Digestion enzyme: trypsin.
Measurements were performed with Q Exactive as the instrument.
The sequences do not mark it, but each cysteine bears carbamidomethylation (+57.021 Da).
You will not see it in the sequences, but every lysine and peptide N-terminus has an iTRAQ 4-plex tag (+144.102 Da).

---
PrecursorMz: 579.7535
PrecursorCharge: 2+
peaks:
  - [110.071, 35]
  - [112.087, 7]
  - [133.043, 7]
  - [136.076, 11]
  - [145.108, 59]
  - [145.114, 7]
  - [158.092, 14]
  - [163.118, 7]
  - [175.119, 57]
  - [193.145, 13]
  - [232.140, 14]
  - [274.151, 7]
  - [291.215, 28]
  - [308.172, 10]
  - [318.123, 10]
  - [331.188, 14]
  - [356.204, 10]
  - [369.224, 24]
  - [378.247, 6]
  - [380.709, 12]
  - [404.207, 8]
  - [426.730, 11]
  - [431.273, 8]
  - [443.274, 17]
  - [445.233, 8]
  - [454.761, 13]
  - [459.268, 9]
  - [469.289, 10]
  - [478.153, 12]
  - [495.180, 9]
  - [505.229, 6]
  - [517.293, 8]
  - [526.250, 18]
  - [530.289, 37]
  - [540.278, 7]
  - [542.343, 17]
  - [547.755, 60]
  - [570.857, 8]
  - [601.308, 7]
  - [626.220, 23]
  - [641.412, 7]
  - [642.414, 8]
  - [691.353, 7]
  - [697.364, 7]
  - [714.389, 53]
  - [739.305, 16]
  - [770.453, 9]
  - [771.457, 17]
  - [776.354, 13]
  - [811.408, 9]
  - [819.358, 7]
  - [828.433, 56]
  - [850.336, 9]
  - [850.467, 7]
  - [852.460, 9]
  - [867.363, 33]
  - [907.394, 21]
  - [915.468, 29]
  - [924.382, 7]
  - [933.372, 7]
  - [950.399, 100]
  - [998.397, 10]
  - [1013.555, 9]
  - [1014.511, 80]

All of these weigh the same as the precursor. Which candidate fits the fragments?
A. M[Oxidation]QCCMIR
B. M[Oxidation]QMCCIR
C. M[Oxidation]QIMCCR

Option: C; peptide: M[Oxidation]QIMCCR.

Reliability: 99%
Annotated peaks: immonium R-17 at 112.09, immonium C(cam) at 133.04, whole tag at 145.11, y(1)-17 at 158.09, y(1) at 175.12, y(2)-17 at 318.12, b(2)-64 at 356.20, b(3)-64 at 469.29, y(3)-17 at 478.15, y(3) at 495.18, precursor-64^2 at 547.76, y(4) at 626.22, y(5) at 739.31, y(6)-17 at 850.34, y(6) at 867.36